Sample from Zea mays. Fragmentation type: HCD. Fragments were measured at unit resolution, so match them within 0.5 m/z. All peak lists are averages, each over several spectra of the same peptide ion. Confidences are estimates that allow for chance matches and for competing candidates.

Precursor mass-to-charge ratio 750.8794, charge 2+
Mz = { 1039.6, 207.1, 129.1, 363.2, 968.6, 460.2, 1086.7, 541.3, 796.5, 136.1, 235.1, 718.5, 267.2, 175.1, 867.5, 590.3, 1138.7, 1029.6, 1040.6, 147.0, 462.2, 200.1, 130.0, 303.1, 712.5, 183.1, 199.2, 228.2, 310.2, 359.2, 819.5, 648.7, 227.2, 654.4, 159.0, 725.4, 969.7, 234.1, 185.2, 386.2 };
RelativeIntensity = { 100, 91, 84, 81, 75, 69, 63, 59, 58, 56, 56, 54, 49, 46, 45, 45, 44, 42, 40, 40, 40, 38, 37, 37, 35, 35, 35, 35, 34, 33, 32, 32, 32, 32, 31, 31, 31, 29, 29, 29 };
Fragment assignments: 147.0 (y1 +K); 310.2 (y2 +Y); 541.3 (y4 +C[Carbamidomethyl]A); 654.4 (y5 +L); 725.4 (y6 +A); 796.5 (y7 +A); 867.5 (y8 +A); 968.6 (y9 +T); 1039.6 (y10 +A); 1138.7 (y11 +V); 235.1 (b2 +SF); 363.2 (b3 +Q); 462.2 (b4 +V); 129.1 (y1-H2O); 207.1 (a2); 136.1 (immonium Y); 969.7 (y9 iso1); 1040.6 (y10 iso1)
Candidate: SFQVATAAALC[Carbamidomethyl]AYK
Probability: 0.99
Mods: carbamidomethylation on C11 | Chemical formula: C67H105N17O20S | Monoisotopic mass: 1499.7443 Da | Intensity explained: 53%